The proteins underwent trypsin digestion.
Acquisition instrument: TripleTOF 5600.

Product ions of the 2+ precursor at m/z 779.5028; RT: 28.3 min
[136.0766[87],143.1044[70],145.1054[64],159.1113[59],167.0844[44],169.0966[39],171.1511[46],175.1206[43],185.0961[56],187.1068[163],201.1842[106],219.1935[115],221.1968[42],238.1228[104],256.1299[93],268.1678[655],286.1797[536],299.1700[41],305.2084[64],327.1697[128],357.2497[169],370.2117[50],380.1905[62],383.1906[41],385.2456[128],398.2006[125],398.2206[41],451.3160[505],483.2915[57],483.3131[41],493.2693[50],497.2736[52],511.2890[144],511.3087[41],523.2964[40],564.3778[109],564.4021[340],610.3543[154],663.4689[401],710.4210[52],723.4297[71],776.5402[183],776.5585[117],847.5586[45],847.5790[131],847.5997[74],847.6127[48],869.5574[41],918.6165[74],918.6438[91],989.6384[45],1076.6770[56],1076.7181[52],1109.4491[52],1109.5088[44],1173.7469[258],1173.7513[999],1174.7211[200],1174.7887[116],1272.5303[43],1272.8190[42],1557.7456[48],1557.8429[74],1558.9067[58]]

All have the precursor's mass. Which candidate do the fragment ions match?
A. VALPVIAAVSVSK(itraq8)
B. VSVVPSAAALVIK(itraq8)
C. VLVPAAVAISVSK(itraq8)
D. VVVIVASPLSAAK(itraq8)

Answer: B (VSVVPSAAALVIK(itraq8)). Matched b and y ions per candidate: 2 for A, 12 for B, 1 for C and 1 for D.

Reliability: 99%
Fragment matches:
a2 159.1113
b2-H2O 169.0966
b2 187.1068
PSA internal 256.1299
b3-H2O 268.1678
b3 286.1797
a4 357.2497
b4 385.2456
PSAAA internal 398.2006
y1 451.3160
PSAAAL internal 511.2890
y2 564.4021
y3 663.4689
y4 776.5585
y5 847.5997
y6 918.6165
y8 1076.7181
y9 1173.7513
y10 1272.8190